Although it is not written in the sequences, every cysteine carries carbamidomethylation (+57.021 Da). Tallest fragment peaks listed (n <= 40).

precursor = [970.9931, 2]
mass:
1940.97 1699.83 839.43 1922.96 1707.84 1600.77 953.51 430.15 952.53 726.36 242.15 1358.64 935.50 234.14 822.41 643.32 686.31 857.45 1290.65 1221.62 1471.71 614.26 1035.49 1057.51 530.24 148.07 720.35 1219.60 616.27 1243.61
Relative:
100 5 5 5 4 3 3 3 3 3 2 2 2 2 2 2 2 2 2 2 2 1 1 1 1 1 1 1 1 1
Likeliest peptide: LQVELDSVTGLLSQSDSK, carrying a sodium ion in place of a proton (+21.982 Da) at an undetermined site [possible, 40%]; none of these [possible, 60%]
Ions assigned:
234.14: y2
1057.51: y10
1243.61: y12
1358.64: y13
1471.71: y14
1600.77: y15
1699.83: y16
242.15: b2
1707.84: b16
1940.97: p

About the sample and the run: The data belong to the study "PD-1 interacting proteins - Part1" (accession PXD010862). The sample material stems from Mus musculus. Conditions of this sample: material: CD4+ effector T cells; extract: Strep-Tactin affinity purification of PD-1 complexes. The proteins were cleaved with trypsin. The instrument was Orbitrap Fusion Lumos. Peaks come from MaxQuant's processed lists, in which most multiply charged fragments are given as 1+.